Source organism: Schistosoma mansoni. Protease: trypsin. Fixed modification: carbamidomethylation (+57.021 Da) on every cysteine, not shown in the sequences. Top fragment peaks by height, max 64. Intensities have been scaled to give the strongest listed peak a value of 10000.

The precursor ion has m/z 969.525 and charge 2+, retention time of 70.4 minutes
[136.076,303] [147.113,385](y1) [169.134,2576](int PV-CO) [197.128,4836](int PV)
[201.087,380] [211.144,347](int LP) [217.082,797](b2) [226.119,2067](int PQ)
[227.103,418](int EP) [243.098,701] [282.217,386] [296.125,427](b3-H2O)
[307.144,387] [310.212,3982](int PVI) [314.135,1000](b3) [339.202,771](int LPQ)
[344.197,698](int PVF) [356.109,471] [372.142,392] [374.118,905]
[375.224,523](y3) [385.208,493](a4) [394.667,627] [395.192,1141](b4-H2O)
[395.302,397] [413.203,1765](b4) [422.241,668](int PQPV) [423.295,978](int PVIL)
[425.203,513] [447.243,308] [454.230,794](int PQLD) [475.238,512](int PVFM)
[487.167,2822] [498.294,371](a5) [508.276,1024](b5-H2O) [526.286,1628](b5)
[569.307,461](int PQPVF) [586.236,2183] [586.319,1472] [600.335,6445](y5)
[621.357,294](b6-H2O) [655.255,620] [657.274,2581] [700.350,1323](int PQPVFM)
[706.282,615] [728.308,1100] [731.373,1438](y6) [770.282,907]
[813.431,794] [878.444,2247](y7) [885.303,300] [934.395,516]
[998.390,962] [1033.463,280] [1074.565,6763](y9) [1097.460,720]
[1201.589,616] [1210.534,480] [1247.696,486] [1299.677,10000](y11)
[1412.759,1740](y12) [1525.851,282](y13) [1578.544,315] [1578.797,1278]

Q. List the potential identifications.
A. SEPVILPQPVFMPQLDK 0.99

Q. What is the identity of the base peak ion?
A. The ion y11 gives the peak at m/z 1299.677; it corresponds to the last 11 residues (PQPVFMPQLDK), charge 1+.

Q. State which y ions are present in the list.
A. y1, y3, y5, y6, y7, y9, y11, y12 and y13.

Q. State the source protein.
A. Titin (A0A5K4F423), residues 6355 to 6371.

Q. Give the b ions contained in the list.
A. b2, b3, b4 and b5.